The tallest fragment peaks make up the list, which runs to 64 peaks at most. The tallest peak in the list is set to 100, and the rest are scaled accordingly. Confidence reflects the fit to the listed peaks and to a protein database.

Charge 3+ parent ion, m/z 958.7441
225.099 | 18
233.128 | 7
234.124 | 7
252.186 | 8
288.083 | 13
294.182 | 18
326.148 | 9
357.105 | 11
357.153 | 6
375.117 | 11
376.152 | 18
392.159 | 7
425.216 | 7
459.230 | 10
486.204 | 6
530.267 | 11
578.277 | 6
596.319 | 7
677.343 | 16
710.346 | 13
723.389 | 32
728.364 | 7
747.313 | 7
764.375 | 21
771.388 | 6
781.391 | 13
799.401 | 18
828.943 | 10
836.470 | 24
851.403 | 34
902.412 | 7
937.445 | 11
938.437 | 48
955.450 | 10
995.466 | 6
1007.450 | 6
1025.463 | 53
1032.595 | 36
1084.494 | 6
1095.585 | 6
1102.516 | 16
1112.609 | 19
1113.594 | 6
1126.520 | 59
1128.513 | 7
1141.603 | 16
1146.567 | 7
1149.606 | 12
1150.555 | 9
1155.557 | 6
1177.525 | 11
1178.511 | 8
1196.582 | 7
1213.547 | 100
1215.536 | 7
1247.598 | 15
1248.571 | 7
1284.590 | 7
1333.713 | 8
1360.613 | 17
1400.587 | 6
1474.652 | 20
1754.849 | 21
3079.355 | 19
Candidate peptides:
* SHTVTTTASS[+79.9663]FAENFSTSSSSFAYDR[+6.0201] [55%]
* SHTVTTTAS[+79.9663]SFAENFSTSSSSFAYDR[+6.0201] [40%]
The peaks do not settle the modification site.
Protein: CKLF-like MARVEL transmembrane domain-containing protein 8 (CMTM8, Q8IZV2) | Precursor neutral mass: 2873.210 Da
Matched peaks (best match):
225.099 | 18 b2
233.128 | 7 ?
234.124 | 7 ?
252.186 | 8 ?
288.083 | 13 ?
294.182 | 18 ?
326.148 | 9 b3
357.105 | 11 ?
357.153 | 6 ?
375.117 | 11 ?
376.152 | 18 ?
392.159 | 7 ?
425.216 | 7 b4
459.230 | 10 y3
486.204 | 6 ?
530.267 | 11 y4
578.277 | 6 ?
596.319 | 7 ?
677.343 | 16 y5
710.346 | 13 b7-H2O
723.389 | 32 ?
728.364 | 7 b7
747.313 | 7 ?
764.375 | 21 y6
771.388 | 6 ?
781.391 | 13 b8-H2O
799.401 | 18 b8
828.943 | 10 ?
836.470 | 24 ?
851.403 | 34 y7
902.412 | 7 y16-H2O++
937.445 | 11 ?
938.437 | 48 y8
955.450 | 10 b10-H3PO4
995.466 | 6 ?
1007.450 | 6 y9-H2O
1025.463 | 53 y9
1032.595 | 36 ?
1084.494 | 6 ?
1095.585 | 6 ?
1102.516 | 16 b11-H3PO4
1112.609 | 19 ?
1113.594 | 6 ?
1126.520 | 59 y10
1128.513 | 7 ?
1141.603 | 16 ?
1146.567 | 7 ?
1149.606 | 12 ?
1150.555 | 9 ?
1155.557 | 6 ?
1177.525 | 11 ?
1178.511 | 8 ?
1196.582 | 7 ?
1213.547 | 100 y11
1215.536 | 7 ?
1247.598 | 15 ?
1248.571 | 7 ?
1284.590 | 7 ?
1333.713 | 8 ?
1360.613 | 17 y12
1400.587 | 6 b13
1474.652 | 20 y13
1754.849 | 21 ?
3079.355 | 19 ?

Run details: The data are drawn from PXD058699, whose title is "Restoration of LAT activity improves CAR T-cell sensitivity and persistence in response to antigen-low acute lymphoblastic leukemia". Derived from Homo sapiens. The digest was prepared with trypsin. The mass spectrometer was Q Exactive HF-X. Fragment peaks have been charge-reduced to 1+ wherever their charge could be determined.